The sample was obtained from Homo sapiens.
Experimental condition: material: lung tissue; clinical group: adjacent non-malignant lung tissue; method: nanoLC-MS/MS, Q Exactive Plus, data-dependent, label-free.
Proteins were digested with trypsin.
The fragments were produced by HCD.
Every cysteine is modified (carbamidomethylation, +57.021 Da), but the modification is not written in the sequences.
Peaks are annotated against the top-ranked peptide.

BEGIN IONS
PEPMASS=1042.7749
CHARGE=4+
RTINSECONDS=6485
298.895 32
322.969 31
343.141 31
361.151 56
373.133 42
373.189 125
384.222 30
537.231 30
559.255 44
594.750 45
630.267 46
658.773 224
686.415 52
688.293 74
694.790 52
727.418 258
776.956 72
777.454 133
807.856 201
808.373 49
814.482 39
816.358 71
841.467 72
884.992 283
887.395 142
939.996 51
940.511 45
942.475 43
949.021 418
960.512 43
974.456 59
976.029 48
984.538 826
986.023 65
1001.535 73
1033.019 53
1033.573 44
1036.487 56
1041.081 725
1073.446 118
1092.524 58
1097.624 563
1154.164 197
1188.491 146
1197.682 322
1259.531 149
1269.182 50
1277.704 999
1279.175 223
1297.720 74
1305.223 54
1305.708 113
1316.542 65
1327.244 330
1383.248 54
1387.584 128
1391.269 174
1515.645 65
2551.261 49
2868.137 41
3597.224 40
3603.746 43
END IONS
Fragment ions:
- 373.133: internal-ADAD
- 373.189: b3+
- 559.255: b5+
- 686.415: y6+
- 688.293: b6+
- 727.418: y12++
- 776.956: y13++
- 777.454: y13++ isotope
- 816.358: b7+
- 841.467: y14++
- 884.992: y15++
- 887.395: b8+
- 940.511: y16-NH3++
- 949.021: y16++
- 976.029: y17-NH3++
- 984.538: y17++
- 1041.081: y18++
- 1073.446: b10+
- 1097.624: y19++
- 1154.164: y20++
- 1188.491: b11+
- 1197.682: y21++
- 1259.531: b12+
- 1269.182: y22-NH3++
- 1277.704: y22++
- 1297.720: y11+
- 1316.542: b13+
- 1327.244: y23++
- 1387.584: b14+
- 1391.269: y24++
- 1515.645: b15+
Suggested sequence: VLCGEEQADADAGAQVCSLLLAQSEVRPQCLLLVLAN[Deamidated]R (95%)
Chemical formula: C175H295N51O60S3; Calculated monoisotopic mass: 4167.0763 Da; Mass error: -1.4 ppm; Matched intensity: 77%; From protein: Hematopoietic progenitor cell antigen CD34 (CD34, P28906); Position in protein: 213-250; Organism: Homo sapiens; Residues whose order the peaks leave open: V1-C3, G4-E5, D9-A10, P28-L32, L33-R38